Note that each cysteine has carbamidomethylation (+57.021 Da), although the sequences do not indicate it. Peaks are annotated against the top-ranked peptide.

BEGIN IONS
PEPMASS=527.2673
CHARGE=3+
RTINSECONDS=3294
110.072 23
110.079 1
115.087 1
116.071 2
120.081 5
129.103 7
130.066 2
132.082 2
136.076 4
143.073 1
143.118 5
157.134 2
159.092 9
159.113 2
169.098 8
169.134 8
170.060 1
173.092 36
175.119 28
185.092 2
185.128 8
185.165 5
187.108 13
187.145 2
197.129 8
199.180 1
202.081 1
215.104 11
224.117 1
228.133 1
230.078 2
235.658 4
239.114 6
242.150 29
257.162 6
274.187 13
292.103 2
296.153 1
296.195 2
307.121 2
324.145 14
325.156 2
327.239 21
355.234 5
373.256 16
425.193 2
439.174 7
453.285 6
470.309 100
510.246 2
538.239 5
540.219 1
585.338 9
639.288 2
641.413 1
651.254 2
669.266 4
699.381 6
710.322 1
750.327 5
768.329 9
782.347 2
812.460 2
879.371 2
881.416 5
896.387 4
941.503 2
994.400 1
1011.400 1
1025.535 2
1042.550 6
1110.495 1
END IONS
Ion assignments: 110.072: imm H, 159.092: imm W, 169.134: int(PV-CO), 175.119: y1, 187.108: a2, 197.129: int(PV), 202.081: int(ND-CO), 215.104: b2, 228.133: int(LN), 230.078: int(ND), 235.658: y4²⁺, 239.114: int(HT), 257.162: y2-NH3, 274.187: y2, 296.153: int(WH-CO), 296.195: int(PVV), 324.145: int(WH), 373.256: y3, 425.193: int(WHT), 439.174: int(DWH), 453.285: y4-NH3, 470.309: y4, 510.246: a4, 538.239: b4, 540.219: int(DWHT), 585.338: y5, 639.288: b5, 699.381: y6, 750.327: b6-H2O, 768.329: b6, 812.460: y7, 881.416: b7, 941.503: y8, 1025.535: y9-NH3, 1042.550: y9, 1110.495: b9
Top candidate: VDWHTELNDPVVR
Confidence in the match: secure, 99%
Mods: none; Calculated monoisotopic mass: 1578.7791 Da; Mass error: +0.6 ppm; Share of listed intensity explained: 66%; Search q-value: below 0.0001; Measured neutral mass: 1578.780 Da

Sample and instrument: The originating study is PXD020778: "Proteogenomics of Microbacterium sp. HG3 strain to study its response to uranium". The specimen is from Microbacterium sp. Conditions of this sample: strain: HG3. Digest: trypsin. The experiment used Q Exactive HF as its mass spectrometer.